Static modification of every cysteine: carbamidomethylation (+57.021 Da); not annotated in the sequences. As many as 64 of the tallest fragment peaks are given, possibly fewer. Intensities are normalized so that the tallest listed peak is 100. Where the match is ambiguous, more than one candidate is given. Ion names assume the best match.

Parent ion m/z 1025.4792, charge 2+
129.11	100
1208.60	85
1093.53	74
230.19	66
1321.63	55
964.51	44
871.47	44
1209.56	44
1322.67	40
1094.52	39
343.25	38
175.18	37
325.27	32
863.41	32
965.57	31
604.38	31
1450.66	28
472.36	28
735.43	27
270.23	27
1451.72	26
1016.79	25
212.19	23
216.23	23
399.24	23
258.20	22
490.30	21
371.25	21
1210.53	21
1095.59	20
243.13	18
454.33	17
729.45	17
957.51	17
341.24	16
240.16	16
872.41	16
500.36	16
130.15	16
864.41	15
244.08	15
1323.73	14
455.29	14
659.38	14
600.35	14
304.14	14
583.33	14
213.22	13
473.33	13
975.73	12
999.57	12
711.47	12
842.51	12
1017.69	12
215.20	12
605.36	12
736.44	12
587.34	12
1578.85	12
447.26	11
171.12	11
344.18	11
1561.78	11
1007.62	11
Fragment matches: 1208.60 y9 | 1093.53 y8 | 230.19 b2 | 1321.63 y10 | 964.51 y7 | 1209.56 y9 isotope | 1322.67 y10 isotope | 1094.52 y8 isotope | 343.25 b3 | 175.18 y1 | 325.27 b3-H2O | 863.41 y6 | 965.57 y7 isotope | 604.38 y4 | 1450.66 y11 | 472.36 b4 | 735.43 y5 | 1451.72 y11 isotope | 1016.79 parent-H2O 2+ | 212.19 b2-H2O | 490.30 y3 | 454.33 b4-H2O | 729.45 b6 | 957.51 b8 | 864.41 y6 isotope | 600.35 b5 | 304.14 y2 | 583.33 b5-NH3 | 711.47 b6-H2O | 842.51 b7 | 605.36 y4 isotope | 736.44 y5 isotope | 587.34 y4-NH3 | 1578.85 y12 | 1561.78 y12-NH3
Putative peptide: TKLEQELDETQMNWER, 0.99
Mods: none | Molecular formula: C86H136N24O32S | Monoisotopic mass: 2048.9473 Da | Mass error: -1.7 ppm | Matched intensity: 64% | Measured neutral mass: 2048.944 Da

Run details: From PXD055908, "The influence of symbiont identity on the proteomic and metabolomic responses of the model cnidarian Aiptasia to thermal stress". Material from Exaiptasia diaphana was analysed. Sample conditions: material: host tissue fraction (symbionts removed). Digestion protease: trypsin. The fragmentation method was HCD, and the measurements were made on Orbitrap Fusion Lumos. Low-resolution MS/MS; allow 0.5 m/z on fragment masses.